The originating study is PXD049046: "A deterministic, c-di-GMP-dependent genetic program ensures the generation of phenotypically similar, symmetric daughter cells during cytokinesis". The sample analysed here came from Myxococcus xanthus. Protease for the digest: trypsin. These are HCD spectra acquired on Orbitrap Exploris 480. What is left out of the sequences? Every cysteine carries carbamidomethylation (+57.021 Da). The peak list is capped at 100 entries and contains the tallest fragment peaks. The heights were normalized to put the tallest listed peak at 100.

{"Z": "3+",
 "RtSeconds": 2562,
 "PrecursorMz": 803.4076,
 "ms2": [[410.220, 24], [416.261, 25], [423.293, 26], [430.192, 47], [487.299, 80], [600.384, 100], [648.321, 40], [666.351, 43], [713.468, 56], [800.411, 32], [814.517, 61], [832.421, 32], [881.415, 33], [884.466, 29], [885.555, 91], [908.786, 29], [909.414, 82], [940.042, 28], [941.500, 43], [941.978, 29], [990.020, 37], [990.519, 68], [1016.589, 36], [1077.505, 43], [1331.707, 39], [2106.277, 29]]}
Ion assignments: y3 +QLR (416.261); y4 +A (487.299); y5 +I (600.384); y6 +L (713.468); y7 +T (814.517); y8 +A (885.555); y9 +M (1016.589); y12 +PSM (1331.707); y18++ (941.500); y19++ +P (990.020); b4 (430.192); b9 (909.414); b11 +PA (1077.505); a9 (881.415); y19++ 13C (990.519)
Likeliest peptide: TAQEPPPGMPAPSMMATLIAQLR, confident
Formula: C104H174N28O31S3 | Intensity explained: 71% | Order not fixed by the main ion series: T1-E4, P6-M9, P10-A11, P12-M14, Q21-R23